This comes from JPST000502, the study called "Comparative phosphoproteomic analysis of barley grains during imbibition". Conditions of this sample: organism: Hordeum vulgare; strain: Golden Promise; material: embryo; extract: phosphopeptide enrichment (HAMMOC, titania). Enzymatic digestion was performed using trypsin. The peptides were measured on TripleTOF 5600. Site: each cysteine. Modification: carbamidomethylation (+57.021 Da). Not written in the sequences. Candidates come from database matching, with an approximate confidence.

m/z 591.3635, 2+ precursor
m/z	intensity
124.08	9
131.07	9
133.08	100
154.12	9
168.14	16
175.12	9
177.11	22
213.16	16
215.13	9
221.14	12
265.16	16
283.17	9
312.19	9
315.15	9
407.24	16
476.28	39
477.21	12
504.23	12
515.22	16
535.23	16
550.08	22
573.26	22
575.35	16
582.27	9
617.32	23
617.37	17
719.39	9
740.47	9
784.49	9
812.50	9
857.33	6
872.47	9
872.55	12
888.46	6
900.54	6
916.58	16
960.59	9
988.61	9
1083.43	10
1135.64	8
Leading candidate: no peptide assigned